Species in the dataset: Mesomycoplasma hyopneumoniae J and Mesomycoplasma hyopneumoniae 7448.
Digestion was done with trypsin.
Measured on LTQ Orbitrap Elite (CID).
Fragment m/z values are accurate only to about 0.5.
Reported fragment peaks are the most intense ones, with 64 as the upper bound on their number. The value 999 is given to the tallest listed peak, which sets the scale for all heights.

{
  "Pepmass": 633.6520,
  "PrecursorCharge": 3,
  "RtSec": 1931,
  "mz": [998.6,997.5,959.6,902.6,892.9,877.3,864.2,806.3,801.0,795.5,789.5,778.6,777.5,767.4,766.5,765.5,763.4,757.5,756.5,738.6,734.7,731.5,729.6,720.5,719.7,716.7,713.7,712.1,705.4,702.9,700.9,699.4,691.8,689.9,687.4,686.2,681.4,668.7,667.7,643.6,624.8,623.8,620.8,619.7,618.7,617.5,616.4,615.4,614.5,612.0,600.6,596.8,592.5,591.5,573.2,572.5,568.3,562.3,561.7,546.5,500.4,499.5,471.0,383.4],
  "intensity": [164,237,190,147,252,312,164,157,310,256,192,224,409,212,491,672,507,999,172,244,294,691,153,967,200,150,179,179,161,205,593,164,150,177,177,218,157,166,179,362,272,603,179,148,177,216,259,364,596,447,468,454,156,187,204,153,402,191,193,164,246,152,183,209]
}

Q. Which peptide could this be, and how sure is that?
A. DGRFIEALGYYNPQQK
Reliability: 99%

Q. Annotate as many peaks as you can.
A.
* 499.5 = y8++
* 500.4 = y4
* 591.5 = y10++
* 614.5 = y5
* 643.6 = b11++
* 777.5 = y6
* 778.6 = y6 isotope
* 789.5 = b7
* 864.2 = y14++
* 877.3 = b15++
* 892.9 = y15++
* 902.6 = b8
* 959.6 = b9
* 997.5 = y8
* 998.6 = y8 isotope

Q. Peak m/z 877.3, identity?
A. m/z 877.3 is due to b15++, that is, the first 15 residues (DGRFIEALGYYNPQQ), charge 2+.